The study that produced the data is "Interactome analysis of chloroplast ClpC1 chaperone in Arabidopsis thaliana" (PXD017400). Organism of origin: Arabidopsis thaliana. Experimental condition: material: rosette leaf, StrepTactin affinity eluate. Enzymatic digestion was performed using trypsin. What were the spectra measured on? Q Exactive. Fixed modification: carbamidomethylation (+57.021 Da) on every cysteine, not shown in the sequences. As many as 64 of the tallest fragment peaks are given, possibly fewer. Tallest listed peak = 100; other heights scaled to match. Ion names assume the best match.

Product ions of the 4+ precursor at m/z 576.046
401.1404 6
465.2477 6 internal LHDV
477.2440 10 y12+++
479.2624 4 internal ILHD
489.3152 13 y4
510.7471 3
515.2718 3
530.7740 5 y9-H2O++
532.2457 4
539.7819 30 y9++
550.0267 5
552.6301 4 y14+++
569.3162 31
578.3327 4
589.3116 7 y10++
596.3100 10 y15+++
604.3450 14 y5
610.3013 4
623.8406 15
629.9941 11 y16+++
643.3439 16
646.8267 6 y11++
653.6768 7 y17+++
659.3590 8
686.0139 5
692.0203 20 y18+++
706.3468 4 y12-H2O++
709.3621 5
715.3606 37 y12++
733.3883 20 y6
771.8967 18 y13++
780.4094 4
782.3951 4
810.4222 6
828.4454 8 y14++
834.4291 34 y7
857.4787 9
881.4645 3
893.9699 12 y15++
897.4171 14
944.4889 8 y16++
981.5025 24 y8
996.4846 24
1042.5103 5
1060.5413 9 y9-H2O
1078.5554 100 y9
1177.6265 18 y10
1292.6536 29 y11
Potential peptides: {"NIDATMILHDVPFTEDKVSR": "99%"}
Matched intensity: 73%; Backbone bonds with an ion: 15 of 19; Neutral mass: 2300.155 Da